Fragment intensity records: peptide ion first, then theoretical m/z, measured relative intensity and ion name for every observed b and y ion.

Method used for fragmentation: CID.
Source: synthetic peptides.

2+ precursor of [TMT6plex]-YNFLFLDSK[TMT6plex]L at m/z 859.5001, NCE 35
393.2336 10 = b1
402.7551 1 = y5++
489.3598 5 = y2
507.2765 19 = b2
576.3918 100 = y3
606.3655 2 = y8++
654.3448 24 = b3
691.4188 27 = y4
767.4290 38 = b4
793.9528 77 = b9++
804.5028 33 = y5
914.4974 23 = b5
951.5712 37 = y6
1027.5814 16 = b6
1064.6553 17 = y7
1142.6084 73 = b7
1211.7238 12 = y8
1229.6404 3 = b8
1325.7666 16 = y9

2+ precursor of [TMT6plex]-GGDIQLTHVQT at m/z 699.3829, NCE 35
248.1241 2 = y2
347.1925 4 = y3
459.2401 23 = b3
484.2514 9 = y4
526.2903 65 = b8++
572.3242 7 = b4
575.8245 100 = b9++
585.2991 8 = y5
639.8538 87 = b10++
700.3827 1 = b5
813.4668 24 = b6
826.4418 1 = y7
914.5145 43 = b7
939.5258 7 = y8
1051.5734 11 = b8
1150.6418 8 = b9

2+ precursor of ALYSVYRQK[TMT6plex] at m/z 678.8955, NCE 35
348.1918 7 = b3
376.2757 89 = y1
412.2530 8 = y4++
427.2320 8 = b7++
435.2238 9 = b4
461.7872 9 = y5++
491.2613 4 = b8++
504.3343 51 = y2
505.3032 42 = y6++
534.2922 11 = b5
586.8349 49 = y7++
643.3770 100 = y8++
660.4354 17 = y3
697.3555 10 = b6
823.4988 27 = y4
853.4567 31 = b7
922.5671 15 = y5
981.5153 28 = b8
1009.5992 20 = y6
1172.6625 11 = y7

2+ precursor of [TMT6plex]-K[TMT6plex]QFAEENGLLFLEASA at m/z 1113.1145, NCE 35
587.4281 3 = b1
681.8745 24 = b8++
715.4867 6 = b2
738.4166 41 = b9++
794.9586 68 = b10++
862.5551 3 = b3
863.4873 1 = y8
868.4928 58 = b11++
925.0349 52 = b12++
933.5922 5 = b4
989.5562 100 = b13++
1025.0747 62 = b14++
1034.5516 2 = y10
1062.6348 8 = b5
1068.5907 16 = b15++
1191.6774 7 = b6
1305.7203 7 = b7
1362.7418 3 = b8
1363.6740 2 = y13
1475.8258 11 = b9
1588.9099 12 = b10
1735.9783 4 = b11
1849.0624 1 = b12

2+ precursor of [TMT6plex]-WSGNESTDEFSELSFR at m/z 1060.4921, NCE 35
409.2194 4 = y3
416.2495 14 = b1
503.2816 7 = b2
522.3035 17 = y4
560.3030 4 = b3
615.7855 3 = y10++
651.3461 7 = y5
674.3459 18 = b4
723.8228 1 = y12++
738.3781 9 = y6
780.8442 3 = y13++
803.3885 36 = b5
809.3550 3 = y14++
885.4465 26 = y7
890.4205 13 = b6
991.4683 8 = b7
1014.4891 100 = y8
1106.4952 99 = b8
1129.5160 13 = y9
1230.5637 9 = y10
1235.5377 22 = b9
1317.5957 32 = y11
1382.6062 29 = b10
1446.6383 8 = y12
1469.6382 5 = b11
1560.6813 7 = y13
1598.6808 18 = b12
1617.7028 12 = y14
1704.7347 28 = y15
1711.7649 7 = b13
1798.7969 3 = b14
1945.8654 5 = b15